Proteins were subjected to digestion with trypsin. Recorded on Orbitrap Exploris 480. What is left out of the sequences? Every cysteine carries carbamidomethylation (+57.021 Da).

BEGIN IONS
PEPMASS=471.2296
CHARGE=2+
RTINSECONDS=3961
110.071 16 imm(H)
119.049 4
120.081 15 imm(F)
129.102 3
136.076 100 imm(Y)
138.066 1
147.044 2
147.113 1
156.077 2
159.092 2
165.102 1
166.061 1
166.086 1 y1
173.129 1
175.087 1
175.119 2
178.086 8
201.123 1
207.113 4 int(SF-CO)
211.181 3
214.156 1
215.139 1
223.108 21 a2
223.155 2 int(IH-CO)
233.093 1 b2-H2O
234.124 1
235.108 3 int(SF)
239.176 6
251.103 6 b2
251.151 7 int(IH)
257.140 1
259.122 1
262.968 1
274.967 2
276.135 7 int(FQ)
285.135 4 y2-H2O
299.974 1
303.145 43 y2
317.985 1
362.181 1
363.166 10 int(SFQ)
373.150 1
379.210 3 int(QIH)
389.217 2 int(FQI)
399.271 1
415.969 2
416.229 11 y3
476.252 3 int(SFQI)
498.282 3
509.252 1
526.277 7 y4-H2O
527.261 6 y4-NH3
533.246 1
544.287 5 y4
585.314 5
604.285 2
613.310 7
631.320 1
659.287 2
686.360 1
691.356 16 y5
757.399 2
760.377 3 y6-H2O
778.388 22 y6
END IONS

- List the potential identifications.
  * YSFQIHF (99%)

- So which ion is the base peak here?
  m/z 136.076 is assigned as imm(Y), that is, the immonium ion of tyrosine.

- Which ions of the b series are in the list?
  b2.